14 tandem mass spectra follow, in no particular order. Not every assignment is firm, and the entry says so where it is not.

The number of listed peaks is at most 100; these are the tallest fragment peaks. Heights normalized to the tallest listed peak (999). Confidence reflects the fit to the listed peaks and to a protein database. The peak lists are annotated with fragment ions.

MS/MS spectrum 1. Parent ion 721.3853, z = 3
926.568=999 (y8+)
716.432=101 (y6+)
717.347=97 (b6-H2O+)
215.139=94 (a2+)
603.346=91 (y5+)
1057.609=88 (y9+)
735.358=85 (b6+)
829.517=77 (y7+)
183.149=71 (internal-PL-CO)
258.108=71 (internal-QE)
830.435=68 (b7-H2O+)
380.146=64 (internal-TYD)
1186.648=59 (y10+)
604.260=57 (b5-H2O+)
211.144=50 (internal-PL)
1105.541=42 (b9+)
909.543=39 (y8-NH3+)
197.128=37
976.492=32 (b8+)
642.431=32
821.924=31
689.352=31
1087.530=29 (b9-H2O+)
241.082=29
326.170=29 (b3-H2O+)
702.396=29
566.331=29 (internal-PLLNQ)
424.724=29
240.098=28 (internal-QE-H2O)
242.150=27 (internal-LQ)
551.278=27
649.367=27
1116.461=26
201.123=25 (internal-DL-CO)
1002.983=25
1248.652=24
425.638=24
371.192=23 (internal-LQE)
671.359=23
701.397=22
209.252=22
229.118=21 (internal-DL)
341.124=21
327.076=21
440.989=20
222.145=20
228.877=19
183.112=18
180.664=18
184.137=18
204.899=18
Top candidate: ELTYDLLQEMPLLNQTIK
Match confidence: 90%
Monoisotopic mass: 2161.1341 Da
Cleavages seen: 7 of 17
Source protein: Lanosterol 14-alpha demethylase CYP51 (ERG11, P10614)
Protein positions: 354-371
Observed mass: 2161.134 Da
Order taken from the database: E1-L6, L7-Q8, N14-K18

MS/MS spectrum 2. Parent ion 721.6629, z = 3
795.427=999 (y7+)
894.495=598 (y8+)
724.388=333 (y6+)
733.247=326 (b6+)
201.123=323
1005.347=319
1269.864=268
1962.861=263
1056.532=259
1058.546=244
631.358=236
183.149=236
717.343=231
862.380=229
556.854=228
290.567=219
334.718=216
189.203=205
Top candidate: MQQDDDFQNFVATLESFK
Match confidence: 60%
Runners-up: another sequence or form [40%]
Observed mass: 2161.967 Da

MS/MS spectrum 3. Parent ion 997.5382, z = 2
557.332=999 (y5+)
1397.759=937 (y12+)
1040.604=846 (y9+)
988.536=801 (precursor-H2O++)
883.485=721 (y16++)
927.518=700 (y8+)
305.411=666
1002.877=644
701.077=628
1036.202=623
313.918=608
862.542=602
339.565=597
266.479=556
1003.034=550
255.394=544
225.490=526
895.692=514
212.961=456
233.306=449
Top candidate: IDPSAIDELLQELPEALK
Match confidence: 90%
Monoisotopic mass: 1993.0619 Da
Cleavages seen: 5 of 17
Source protein: DNA polymerase epsilon catalytic subunit A (POL2, P21951)
Protein positions: 576-593
Observed mass: 1993.062 Da
Order taken from the database: I1-D2, P3-I6, D7-L9, Q11-L13, P14-K18

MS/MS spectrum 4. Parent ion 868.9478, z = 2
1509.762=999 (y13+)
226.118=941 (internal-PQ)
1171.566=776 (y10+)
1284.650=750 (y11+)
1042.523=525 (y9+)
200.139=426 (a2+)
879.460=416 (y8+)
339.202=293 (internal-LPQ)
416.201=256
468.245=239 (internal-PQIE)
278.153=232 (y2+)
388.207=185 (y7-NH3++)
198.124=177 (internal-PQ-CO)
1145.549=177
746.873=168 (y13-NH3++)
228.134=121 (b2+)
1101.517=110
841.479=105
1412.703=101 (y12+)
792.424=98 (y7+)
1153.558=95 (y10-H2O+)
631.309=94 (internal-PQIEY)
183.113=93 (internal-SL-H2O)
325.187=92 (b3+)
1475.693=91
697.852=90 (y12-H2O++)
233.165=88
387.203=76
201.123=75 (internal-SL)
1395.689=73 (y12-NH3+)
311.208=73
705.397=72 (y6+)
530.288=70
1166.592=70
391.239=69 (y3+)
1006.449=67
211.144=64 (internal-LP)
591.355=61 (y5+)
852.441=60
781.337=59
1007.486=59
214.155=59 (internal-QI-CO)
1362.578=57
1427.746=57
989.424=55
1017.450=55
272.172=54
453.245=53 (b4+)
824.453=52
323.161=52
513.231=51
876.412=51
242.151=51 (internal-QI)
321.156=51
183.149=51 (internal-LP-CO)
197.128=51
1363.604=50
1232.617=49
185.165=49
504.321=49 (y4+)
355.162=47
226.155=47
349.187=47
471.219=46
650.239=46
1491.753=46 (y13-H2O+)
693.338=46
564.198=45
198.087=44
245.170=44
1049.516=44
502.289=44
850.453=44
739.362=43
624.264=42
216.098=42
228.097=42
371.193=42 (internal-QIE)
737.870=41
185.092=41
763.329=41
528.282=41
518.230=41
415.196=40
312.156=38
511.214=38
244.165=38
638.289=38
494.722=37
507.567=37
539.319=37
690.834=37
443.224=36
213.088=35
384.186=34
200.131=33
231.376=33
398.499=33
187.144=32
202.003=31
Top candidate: NLPQIEYSSNSLIMK
Match confidence: 99%
Monoisotopic mass: 1735.8815 Da
Cleavages seen: 12 of 14
Source protein: AP-1 complex subunit beta-1 (APL2, P36000)
Protein positions: 280-294
Observed mass: 1735.881 Da
Order taken from the database: N1-L2, M14-K15

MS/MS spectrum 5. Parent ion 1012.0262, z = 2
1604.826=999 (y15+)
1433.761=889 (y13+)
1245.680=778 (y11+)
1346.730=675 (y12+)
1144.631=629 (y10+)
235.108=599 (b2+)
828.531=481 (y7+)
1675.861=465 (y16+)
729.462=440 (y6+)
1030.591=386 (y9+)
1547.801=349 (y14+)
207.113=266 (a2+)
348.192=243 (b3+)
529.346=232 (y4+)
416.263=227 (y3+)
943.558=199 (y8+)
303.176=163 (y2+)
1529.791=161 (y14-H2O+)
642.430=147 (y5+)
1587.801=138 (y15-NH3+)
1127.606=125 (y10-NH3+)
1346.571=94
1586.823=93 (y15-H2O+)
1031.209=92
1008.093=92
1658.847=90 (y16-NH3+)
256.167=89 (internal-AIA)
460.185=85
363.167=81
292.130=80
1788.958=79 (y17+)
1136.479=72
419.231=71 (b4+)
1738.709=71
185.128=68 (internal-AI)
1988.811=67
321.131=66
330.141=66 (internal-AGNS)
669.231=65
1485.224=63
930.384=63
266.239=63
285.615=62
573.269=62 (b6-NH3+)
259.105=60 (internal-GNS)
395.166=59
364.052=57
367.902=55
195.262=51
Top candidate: YAIAGNSTTNSDVSLLLQR
Match confidence: 99%
Monoisotopic mass: 2022.0382 Da
Cleavages seen: 16 of 18
Source protein: Mediator of RNA polymerase II transcription subunit 14 (RGR1, P19263)
Protein positions: 605-623
Observed mass: 2022.038 Da
Order taken from the database: Y1-A2, Q18-R19

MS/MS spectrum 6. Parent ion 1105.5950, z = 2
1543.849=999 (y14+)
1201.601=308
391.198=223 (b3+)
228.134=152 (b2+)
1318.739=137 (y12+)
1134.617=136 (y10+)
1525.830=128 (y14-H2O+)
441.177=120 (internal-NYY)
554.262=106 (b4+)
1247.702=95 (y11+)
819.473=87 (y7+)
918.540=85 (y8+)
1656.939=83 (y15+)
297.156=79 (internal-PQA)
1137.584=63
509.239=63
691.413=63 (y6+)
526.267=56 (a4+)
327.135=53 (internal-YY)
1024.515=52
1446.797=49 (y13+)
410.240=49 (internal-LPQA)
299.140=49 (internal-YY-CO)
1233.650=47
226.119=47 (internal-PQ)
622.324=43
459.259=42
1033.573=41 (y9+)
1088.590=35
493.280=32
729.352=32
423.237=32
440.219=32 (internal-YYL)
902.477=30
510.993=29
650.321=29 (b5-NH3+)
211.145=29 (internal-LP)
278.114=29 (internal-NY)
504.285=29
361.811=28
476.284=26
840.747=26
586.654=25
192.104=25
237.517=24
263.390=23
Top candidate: LNYYLPQALTDVQGNLLFK
Match confidence: 99%
Monoisotopic mass: 2209.1783 Da
Cleavages seen: 12 of 18
Source protein: Conserved oligomeric Golgi complex subunit 6 (COG6, P53959)
Protein positions: 762-780
Observed mass: 2209.175 Da
Order taken from the database: L1-N2, G14-K19

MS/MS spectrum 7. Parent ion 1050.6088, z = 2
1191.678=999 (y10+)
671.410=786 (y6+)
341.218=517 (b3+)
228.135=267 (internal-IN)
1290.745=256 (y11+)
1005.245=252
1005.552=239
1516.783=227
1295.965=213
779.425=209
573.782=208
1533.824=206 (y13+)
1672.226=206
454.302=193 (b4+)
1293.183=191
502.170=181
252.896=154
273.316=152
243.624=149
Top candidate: LINILQDVPFYLPVNLTK
Match confidence: 90%
Monoisotopic mass: 2099.2031 Da
Cleavages seen: 6 of 17
Source protein: RSC complex subunit (RSC30, A6ZSW2)
Protein positions: 565-582
Observed mass: 2099.203 Da
Order taken from the database: L1-N3, Q6-D7, P9-L12, P13-K18

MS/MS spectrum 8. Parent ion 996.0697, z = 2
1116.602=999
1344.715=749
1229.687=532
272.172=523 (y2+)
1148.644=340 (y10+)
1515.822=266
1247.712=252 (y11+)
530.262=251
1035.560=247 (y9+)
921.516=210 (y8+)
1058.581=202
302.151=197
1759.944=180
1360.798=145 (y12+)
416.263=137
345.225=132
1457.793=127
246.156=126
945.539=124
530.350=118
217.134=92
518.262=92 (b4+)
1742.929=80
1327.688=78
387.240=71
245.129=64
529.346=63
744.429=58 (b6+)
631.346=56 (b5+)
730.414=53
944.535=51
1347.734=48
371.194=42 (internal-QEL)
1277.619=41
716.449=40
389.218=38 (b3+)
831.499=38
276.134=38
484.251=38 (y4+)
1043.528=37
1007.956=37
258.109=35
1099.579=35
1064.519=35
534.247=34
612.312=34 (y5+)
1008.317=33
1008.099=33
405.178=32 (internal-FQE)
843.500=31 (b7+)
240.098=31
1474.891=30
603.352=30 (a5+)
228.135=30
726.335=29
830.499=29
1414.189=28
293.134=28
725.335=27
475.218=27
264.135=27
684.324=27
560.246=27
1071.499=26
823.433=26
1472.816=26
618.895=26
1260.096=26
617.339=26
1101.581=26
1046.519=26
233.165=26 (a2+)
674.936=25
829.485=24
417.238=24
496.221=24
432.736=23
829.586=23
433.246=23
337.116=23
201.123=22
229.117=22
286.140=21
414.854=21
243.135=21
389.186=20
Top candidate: IFQELLVINPVLQPDPR
Match confidence: 99%
Monoisotopic mass: 1990.1251 Da
Cleavages seen: 10 of 16
Source protein: RNA polymerase-associated protein CTR9 (CTR9, P89105)
Protein positions: 205-221
Observed mass: 1990.125 Da
Order taken from the database: I1-Q3, P10-L12, P14-D15, P16-R17

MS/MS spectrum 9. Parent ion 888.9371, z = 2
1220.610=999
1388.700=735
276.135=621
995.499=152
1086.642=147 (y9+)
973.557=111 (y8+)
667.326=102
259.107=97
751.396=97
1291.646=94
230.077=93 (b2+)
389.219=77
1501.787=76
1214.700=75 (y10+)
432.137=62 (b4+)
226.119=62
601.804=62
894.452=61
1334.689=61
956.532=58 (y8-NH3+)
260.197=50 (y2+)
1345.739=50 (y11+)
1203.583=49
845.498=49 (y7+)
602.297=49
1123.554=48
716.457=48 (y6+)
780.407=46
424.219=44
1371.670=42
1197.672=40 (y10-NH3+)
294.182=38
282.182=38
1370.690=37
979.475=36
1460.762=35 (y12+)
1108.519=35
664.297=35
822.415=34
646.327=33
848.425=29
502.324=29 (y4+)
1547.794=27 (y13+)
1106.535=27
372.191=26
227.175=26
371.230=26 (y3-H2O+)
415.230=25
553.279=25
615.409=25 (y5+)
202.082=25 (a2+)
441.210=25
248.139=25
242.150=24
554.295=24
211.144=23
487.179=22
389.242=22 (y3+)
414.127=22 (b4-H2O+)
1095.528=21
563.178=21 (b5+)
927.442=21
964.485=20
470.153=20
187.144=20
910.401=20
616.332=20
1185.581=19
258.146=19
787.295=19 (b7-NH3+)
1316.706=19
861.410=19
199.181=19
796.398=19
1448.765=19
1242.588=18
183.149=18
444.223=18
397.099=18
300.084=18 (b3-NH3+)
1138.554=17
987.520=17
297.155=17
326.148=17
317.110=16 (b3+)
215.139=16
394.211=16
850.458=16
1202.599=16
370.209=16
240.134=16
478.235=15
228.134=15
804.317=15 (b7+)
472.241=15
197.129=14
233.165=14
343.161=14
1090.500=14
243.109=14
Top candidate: NDSDMQLQETLLELK
Match confidence: 99%
Monoisotopic mass: 1775.8611 Da
Cleavages seen: 12 of 14
Source protein: Myosin-1 (MYO1, P08964)
Protein positions: 1542-1556
Observed mass: 1775.860 Da
Order taken from the database: N1-D2, L14-K15

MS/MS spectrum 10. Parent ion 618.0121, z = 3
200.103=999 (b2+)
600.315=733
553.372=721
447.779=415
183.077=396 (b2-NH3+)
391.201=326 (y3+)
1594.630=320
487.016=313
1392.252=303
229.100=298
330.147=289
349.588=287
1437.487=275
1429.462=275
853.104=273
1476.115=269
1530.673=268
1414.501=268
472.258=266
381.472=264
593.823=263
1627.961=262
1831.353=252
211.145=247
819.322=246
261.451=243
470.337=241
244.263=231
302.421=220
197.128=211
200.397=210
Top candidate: AQLPMLLFISPHLPM(+15.99)K
Match confidence: 55%
Runners-up: another sequence or form [45%]
Observed mass: 1851.014 Da

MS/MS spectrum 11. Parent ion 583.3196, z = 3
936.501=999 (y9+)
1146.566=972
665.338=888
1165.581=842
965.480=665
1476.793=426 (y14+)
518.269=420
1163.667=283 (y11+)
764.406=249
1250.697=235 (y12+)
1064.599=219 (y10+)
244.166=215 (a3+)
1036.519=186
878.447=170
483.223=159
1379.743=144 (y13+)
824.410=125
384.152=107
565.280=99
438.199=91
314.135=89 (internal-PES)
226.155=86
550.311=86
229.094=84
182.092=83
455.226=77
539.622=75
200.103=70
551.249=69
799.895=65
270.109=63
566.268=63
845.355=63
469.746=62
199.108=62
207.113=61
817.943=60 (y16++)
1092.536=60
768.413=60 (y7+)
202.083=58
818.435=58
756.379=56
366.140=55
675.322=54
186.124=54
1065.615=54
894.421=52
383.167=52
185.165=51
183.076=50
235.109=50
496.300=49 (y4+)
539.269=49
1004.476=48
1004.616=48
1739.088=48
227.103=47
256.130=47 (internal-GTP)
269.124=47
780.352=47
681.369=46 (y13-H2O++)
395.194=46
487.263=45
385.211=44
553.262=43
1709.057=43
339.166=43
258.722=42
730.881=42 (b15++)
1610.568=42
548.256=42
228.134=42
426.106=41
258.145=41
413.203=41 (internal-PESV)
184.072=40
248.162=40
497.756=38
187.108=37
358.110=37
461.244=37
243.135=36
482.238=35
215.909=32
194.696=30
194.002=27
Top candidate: LGTPESVKPANASHAIR
Match confidence: 99%
Monoisotopic mass: 1746.9377 Da
Cleavages seen: 10 of 16
Source protein: Mediator of RNA polymerase II transcription subunit 14 (RGR1, P19263)
Protein positions: 1034-1050
Observed mass: 1746.937 Da
Order taken from the database: G2-T3, P9-A10, N11-S13, H14-A15, I16-R17

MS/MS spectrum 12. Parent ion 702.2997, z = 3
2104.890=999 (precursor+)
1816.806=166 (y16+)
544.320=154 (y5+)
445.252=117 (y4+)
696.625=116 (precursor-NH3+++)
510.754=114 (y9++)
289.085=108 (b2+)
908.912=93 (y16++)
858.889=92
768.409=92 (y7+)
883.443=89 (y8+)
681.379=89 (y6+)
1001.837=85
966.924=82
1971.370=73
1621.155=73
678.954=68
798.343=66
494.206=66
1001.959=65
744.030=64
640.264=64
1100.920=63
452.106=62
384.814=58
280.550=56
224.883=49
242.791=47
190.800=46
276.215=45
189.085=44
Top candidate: (+42.01)-MDTSNHNQDHDSHVAAQR
Match confidence: 90%
Monoisotopic mass: 2103.8777 Da
Cleavages seen: 7 of 17
Source protein: Protein VHS2 (VHS2, P40463)
Protein positions: 1-18
Observed mass: 2103.877 Da
Order taken from the database: M1-D2, T3-D9, A15-R18

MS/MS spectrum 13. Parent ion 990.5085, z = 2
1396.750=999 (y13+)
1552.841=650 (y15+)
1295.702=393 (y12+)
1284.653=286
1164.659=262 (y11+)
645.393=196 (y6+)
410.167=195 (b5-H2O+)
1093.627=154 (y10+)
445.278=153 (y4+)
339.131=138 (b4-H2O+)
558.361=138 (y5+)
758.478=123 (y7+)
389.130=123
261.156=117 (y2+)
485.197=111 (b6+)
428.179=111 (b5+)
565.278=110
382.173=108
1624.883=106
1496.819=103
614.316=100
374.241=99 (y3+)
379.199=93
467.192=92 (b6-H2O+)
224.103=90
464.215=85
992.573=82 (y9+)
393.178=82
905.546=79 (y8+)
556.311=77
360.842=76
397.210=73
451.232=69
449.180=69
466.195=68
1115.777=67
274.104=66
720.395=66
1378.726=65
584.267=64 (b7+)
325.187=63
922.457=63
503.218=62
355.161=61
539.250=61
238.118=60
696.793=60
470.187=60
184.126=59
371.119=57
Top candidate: DGPSAGVTMATSFLSLALNK
Match confidence: 99%
Monoisotopic mass: 1979.0034 Da
Cleavages seen: 14 of 19
Source protein: Lon protease homolog, mitochondrial (PIM1, P36775)
Protein positions: 1012-1031
Observed mass: 1979.002 Da
Order taken from the database: D1-A5, N19-K20

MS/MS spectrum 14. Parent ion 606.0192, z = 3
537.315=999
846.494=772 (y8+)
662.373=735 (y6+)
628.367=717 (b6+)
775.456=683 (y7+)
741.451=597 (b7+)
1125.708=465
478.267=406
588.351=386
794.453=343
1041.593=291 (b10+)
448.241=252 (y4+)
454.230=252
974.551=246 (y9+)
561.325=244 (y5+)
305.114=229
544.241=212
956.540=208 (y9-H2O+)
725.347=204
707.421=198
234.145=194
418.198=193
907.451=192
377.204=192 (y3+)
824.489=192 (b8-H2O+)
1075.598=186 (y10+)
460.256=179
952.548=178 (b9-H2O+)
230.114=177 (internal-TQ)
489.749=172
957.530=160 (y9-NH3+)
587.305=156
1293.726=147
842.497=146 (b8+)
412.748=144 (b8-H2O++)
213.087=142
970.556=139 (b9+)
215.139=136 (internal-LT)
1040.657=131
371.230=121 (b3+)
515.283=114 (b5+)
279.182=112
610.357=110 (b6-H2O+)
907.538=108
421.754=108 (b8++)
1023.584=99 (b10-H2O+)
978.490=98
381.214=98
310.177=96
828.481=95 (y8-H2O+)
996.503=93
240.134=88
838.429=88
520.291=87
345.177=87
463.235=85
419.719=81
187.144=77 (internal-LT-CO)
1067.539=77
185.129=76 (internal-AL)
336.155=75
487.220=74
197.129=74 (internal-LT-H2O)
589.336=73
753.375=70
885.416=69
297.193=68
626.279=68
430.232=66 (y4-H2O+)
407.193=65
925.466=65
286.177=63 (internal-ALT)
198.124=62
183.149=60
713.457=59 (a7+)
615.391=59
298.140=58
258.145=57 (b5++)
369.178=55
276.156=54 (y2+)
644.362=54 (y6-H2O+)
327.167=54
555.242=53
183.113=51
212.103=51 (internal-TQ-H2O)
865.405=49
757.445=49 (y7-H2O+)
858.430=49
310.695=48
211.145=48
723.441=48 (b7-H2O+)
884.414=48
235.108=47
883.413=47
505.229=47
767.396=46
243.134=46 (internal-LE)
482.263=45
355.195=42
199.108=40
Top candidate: KLEGSILTQALTLATEK
Match confidence: 99%
Monoisotopic mass: 1815.0353 Da
Cleavages seen: 12 of 16
Source protein: U3 small nucleolar RNA-associated protein 10 (UTP10, P42945)
Protein positions: 1323-1339
Observed mass: 1815.036 Da
Order taken from the database: K1-E3, G4-S5, E16-K17

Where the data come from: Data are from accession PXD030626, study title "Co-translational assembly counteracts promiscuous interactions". Sample from Saccharomyces cerevisiae. Strep-Tactin affinity pull-down eluates reduced (TCEP), alkylated (IAA), S-trap tryptic digestion, OASIS desalting; nano-LC C18 (50 cm) 90 min gradient, data-dependent HCD on Orbitrap Fusion Lumos. Protease used: trypsin. Acquired on Orbitrap Fusion Lumos. These are deconvoluted peaks, so an ion of higher charge, the precursor included, can appear at its 1+ m/z.